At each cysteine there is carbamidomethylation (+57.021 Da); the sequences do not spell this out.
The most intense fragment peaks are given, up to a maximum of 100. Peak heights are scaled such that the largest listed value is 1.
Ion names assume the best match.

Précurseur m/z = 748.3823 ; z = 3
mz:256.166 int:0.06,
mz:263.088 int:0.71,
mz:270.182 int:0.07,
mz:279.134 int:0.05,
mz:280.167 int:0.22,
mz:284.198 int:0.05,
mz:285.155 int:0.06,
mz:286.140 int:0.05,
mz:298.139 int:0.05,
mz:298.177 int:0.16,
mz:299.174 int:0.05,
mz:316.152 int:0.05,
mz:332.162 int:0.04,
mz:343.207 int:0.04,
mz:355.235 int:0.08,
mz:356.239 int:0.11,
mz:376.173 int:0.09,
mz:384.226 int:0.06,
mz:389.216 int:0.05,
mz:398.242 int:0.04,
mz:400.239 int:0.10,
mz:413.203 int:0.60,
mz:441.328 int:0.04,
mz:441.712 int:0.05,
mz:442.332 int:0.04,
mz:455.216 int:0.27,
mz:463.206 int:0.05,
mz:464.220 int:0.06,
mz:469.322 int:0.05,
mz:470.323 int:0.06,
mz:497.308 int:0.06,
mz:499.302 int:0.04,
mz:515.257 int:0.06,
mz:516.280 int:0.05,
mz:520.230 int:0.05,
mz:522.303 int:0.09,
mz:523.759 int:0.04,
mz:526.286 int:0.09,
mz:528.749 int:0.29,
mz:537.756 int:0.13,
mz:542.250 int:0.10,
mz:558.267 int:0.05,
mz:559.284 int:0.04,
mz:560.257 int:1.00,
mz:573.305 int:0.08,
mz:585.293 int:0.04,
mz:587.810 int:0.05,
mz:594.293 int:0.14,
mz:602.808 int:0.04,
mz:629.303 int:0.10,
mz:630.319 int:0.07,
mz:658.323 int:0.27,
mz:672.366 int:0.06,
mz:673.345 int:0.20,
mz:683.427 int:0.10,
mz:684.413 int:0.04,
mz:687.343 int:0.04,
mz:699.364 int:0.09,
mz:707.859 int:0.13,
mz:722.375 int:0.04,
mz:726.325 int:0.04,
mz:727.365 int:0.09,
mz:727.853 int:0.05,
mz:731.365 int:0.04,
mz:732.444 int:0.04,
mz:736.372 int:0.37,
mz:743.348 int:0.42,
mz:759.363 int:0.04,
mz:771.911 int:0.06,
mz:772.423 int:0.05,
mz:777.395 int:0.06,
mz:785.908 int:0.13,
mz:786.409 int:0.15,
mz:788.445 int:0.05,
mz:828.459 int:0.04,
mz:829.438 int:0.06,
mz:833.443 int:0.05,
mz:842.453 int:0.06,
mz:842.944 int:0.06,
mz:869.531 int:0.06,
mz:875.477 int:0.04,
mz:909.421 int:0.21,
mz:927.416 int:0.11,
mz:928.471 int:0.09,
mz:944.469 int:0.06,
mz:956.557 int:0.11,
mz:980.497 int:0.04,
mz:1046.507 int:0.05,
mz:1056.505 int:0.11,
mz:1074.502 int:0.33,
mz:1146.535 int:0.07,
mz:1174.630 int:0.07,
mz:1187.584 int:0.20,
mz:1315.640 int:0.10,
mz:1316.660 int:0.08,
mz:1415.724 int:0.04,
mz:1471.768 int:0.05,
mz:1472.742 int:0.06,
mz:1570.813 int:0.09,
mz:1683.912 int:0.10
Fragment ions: y2 +DE = 263.088; y3 +L = 376.173; y4 +S = 463.206; y5 +P = 560.257; y6 +L = 673.345; y7 +V = 772.423; y8 +G = 829.438; b5 = 558.267; b6 +A = 629.303; b7 +N = 743.348; b9 +PS = 927.416; b9²⁺ = 464.220; b10 +F = 1074.502; b10²⁺ = 537.756; b11 +I = 1187.584; b11²⁺ = 594.293; b12 +Q = 1315.640; b12²⁺ = 658.323; b13²⁺ +V = 707.859; b14²⁺ +G = 736.372; b15 +V = 1570.813; b15²⁺ = 785.908; b16 +L = 1683.912; b16²⁺ = 842.453; y5-H2O = 542.250; b7-NH3 = 726.325; b9-H2O = 909.421; b9-H2O²⁺ = 455.216; b10-H2O = 1056.505; b10-H2O²⁺ = 528.749; b11-H2O²⁺ = 585.293; b14-H2O²⁺ = 727.365; b14-NH3²⁺ = 727.853; b15-NH3²⁺ = 777.395; b16-H2O²⁺ = 833.443; a10 = 1046.507; int VGV = 256.166; int GVL = 270.182; int LPS-H2O = 280.167; int QVG = 285.155; int SLD-H2O = 298.139; int LPS = 298.177; int SLD = 316.152; int PSF = 332.162; int QVGV = 384.226; int FIQ = 389.216; int IQVG = 398.242; int PSLD = 413.203; int PSFIQ = 573.305; b15²⁺ iso1 = 786.409
Likeliest peptide: VYHSAANPSFIQVGVLPSLDE
Chance of being right: 0.99
Modifications: none
Formula: C102H155N25O32
Share of listed intensity explained: 73%
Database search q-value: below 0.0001
Protein match: Hydrolase, CocE/NonD family (MXAN_3810, Q1D5T1)
Position in protein: 625-645
Organism: Myxococcus xanthus
Precursor neutral mass: 2242.125 Da
Residues the ladder does not order: V1-A5, P8-S9, D20-E21

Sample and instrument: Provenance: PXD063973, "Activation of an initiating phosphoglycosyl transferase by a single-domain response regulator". The analysed material came from Myxococcus xanthus DK 1622. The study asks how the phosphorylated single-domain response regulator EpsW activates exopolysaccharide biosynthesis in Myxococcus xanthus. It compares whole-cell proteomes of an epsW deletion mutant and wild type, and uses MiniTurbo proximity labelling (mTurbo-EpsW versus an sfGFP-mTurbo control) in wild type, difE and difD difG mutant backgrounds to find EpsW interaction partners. Sample details: strain: DK1622 background; material: cells. Peptides were generated by digestion with trypsin. Instrument used: Orbitrap Exploris 480. Fragmentation used: HCD.